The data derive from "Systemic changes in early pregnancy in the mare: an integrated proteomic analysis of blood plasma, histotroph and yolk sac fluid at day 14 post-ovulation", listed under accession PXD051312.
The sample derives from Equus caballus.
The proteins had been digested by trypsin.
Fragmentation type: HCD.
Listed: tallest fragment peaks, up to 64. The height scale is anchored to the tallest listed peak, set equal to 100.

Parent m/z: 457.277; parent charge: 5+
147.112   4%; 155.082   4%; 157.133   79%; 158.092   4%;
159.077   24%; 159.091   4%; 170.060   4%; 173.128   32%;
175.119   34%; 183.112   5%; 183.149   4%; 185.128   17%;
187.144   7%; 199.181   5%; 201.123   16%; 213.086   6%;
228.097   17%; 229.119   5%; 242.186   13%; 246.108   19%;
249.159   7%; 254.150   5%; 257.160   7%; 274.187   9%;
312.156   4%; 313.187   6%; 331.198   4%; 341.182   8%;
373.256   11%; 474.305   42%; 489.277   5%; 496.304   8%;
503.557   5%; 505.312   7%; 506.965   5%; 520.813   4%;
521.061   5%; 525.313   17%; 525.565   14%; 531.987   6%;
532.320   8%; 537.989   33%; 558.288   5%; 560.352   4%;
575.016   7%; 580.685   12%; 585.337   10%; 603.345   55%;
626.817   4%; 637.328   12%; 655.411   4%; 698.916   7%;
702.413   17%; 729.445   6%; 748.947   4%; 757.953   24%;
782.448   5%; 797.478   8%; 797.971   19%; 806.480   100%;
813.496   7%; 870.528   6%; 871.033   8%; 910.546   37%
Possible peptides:
#1 ALSASLKPGTIRLGSKVETVVR (prob. 99%)
PTMs: none
Theoretical neutral mass: 2281.3482 Da
Explained intensity: 75%
Source protein: Amine oxidase (LOC100147151, F7CWC8)
Protein positions: 270-291
Matched peaks:
  155.082 int. PG
  157.133 a(2)
  158.092 y(1)-NH3
  159.077 int. SA
  173.128 int. LS-CO
  175.119 y(1)
  183.112 int. LS-H2O
  185.128 b(2)
  201.123 int. LS
  228.097 int. SAS-H2O
  229.119 int. VE
  242.186 int. LK
  246.108 int. SAS
  254.150 b(3)-H2O
  257.160 y(2)-NH3
  274.187 y(2)
  373.256 y(3)
  474.305 y(4)
  525.313 int. PGTIR
  537.989 y(15)+++
  580.685 y(16)+++
  585.337 y(5)-H2O
  603.345 y(5)
  702.413 y(6)
  729.445 y(13)++
  748.947 y(14)-H2O++
  757.953 y(14)++
  797.478 y(15)-H2O++
  797.971 y(15)-NH3++
  806.480 y(15)++
  870.528 y(16)++
  871.033 y(16)++ isotope